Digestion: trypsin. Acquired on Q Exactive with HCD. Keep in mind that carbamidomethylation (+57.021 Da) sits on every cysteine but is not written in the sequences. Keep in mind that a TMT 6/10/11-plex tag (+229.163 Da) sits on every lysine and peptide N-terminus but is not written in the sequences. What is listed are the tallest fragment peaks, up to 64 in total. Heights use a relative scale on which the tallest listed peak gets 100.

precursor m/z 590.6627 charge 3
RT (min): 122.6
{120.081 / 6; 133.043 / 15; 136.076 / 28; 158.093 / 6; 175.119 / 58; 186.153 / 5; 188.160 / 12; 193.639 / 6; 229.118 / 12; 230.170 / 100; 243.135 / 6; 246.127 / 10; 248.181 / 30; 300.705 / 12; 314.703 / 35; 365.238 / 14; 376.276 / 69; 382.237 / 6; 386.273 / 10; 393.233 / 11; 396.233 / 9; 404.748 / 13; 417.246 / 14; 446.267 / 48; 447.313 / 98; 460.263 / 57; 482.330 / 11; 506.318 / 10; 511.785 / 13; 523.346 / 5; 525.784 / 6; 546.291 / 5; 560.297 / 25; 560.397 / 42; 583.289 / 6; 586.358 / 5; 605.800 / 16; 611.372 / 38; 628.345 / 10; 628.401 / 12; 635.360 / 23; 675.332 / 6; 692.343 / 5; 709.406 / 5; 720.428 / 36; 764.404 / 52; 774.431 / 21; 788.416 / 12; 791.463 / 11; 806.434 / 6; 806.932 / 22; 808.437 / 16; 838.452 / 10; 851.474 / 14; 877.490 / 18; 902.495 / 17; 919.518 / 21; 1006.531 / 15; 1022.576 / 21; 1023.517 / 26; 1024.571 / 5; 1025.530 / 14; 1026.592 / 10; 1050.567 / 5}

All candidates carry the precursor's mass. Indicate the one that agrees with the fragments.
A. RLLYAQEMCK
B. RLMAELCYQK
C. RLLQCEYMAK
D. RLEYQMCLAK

Answer: D

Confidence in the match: near certain
Annotated peaks:
* 133.043 = C(cam) immonium
* 136.076 = Y immonium
* 193.639 = b1++
* 230.170 = intact tag
* 243.135 = int. LE
* 314.703 = b3++
* 376.276 = y1
* 386.273 = b1
* 396.233 = b4++
* 447.313 = y2
* 460.263 = b5++
* 482.330 = b2-NH3
* 525.784 = b6++
* 560.397 = y3
* 605.800 = b7++
* 611.372 = b3-NH3
* 628.401 = b3
* 720.428 = y4
* 774.431 = b4-NH3
* 791.463 = b4
* 851.474 = y5
* 902.495 = b5-NH3
* 919.518 = b5
* 1050.567 = b6